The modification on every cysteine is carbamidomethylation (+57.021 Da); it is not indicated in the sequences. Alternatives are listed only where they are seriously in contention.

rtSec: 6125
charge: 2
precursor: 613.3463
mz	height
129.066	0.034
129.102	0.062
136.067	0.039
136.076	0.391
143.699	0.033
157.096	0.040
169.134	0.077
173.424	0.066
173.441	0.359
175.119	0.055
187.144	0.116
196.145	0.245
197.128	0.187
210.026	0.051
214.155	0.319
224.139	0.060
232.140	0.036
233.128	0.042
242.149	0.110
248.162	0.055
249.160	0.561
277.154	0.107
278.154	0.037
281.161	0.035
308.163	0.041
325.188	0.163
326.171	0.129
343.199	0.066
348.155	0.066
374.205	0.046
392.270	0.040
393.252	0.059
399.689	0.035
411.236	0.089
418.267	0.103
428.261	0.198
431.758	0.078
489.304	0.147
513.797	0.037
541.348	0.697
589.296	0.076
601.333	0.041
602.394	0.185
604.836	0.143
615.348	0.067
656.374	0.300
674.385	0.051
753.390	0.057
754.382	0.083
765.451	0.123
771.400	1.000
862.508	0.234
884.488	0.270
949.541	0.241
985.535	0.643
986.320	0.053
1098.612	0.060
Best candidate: YISPYLAGITK - firm, 99%
Modifications: none
Elemental formula: C59H92N12O16
Theoretical neutral mass: 1224.6754 Da
Precursor error: +2.1 ppm
Bonds covered: 7 of 10
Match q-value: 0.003
Protein's organism: Mus musculus
Measured neutral mass: 1224.678 Da
Residues the ladder does not order: Y1-I2, G8-I9, T10-K11
Fragment ions: y1-H2O = 129.102, Y immonium = 136.076, LAG internal = 242.149, y2 = 248.162, a2 = 249.160, b2 = 277.154, AGIT internal = 343.199, SPY internal = 348.155, y4 = 418.267, y8^2+ = 431.758, y5 = 489.304, y6 = 602.394, precursor-NH3^2+ = 604.836, y7 = 765.451, y8 = 862.508, y9 = 949.541

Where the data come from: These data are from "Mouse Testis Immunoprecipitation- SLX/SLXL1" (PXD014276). Material from Mus musculus was analysed. Sample conditions: material: testis lysate; treatment: SLX/SLXL1 antibody immunoprecipitation. Proteins were cut into peptides with trypsin. The data were collected using HCD fragmentation.